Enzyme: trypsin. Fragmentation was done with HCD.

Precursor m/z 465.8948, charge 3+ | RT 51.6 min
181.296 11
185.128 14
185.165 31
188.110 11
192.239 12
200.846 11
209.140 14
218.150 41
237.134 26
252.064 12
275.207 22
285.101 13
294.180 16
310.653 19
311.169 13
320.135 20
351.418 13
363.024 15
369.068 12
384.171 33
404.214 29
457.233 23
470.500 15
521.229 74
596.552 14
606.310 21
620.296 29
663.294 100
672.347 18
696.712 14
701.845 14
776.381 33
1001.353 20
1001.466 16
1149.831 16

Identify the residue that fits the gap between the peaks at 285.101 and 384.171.
A residue mass of 99.068, that of valine (V), matches the observed gap of 99.070.

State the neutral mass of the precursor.
Mass (neutral) 1394.663 Da, computed as (m/z − 1.00728) × 3.

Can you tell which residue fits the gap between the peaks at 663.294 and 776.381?
The step is 113.087; leucine or isoleucine (L/I) has residue mass 113.084 and matches it.

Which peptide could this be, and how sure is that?
M[+15.9949]HVHVISGDGEAK
Probability correct: 99%

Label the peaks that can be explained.
663.294,y7
521.229,b4
218.150,y2
776.381,y8
384.171,b3
620.296,b5
404.214,y4
237.134,int(HV)
457.233,b4-CH4SO
310.653,b5^2
209.140,int(HV-CO)
285.101,b2